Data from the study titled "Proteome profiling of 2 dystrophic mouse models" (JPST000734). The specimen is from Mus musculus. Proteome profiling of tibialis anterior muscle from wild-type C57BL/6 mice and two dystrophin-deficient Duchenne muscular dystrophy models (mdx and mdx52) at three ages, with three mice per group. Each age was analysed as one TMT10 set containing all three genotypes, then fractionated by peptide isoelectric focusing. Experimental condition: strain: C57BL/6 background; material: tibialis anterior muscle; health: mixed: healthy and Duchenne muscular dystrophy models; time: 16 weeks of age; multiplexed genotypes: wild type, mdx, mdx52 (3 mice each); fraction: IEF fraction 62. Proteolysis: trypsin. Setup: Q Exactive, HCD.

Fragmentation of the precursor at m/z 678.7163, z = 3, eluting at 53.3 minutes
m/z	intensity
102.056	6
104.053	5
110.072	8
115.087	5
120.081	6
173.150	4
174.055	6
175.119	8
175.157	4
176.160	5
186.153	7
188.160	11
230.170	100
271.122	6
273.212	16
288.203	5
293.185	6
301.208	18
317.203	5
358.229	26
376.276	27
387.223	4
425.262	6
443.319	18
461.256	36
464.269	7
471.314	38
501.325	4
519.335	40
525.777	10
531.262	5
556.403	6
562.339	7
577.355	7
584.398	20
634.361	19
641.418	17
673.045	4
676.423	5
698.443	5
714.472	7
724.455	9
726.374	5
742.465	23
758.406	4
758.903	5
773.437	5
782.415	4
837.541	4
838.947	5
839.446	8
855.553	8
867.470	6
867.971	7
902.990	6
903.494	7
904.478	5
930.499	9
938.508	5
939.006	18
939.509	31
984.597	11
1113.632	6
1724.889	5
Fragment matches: 102.056 (Imm-E), 104.053 (Imm-M), 230.170 (whole tag), 273.212 (a1), 301.208 (b1), 358.229 (b2), 376.276 (y1), 387.223 (y4-NH3++), 443.319 (a3), 461.256 (y5++), 471.314 (b3), 501.325 (y2-H2O), 519.335 (y2), 525.777 (y6++), 556.403 (a4), 584.398 (b4), 634.361 (y3), 641.418 (b5), 673.045 (parent-NH3+++), 714.472 (a6), 724.455 (b6-H2O), 742.465 (b6), 758.406 (b12++), 758.903 (b12++ 13C), 773.437 (y4-NH3), 782.415 (y11++), 837.541 (b7-H2O), 855.553 (b7), 867.470 (y13++), 867.971 (y13++ 13C), 903.494 (y5-H2O), 904.478 (y5-NH3), 984.597 (b8), 1113.632 (b9)
Suggested sequence: [TMT6plex]-AGLLGTLEEMRDE[Methyl]K[TMT6plex]
Confidence: 90%
Mods: a TMT 6/10/11-plex tag on the N-terminus, methylation on E13 and a TMT 6/10/11-plex tag on K14
Elemental formula: C82[13C]8H154N20[15N]2O28S
Monoisotopic mass: 2033.1233 Da
Explained intensity: 70%
Bonds covered: 12 of 13
Species: Mus musculus
Measured neutral mass: 2033.127 Da
Residues whose order the peaks leave open: M10-R11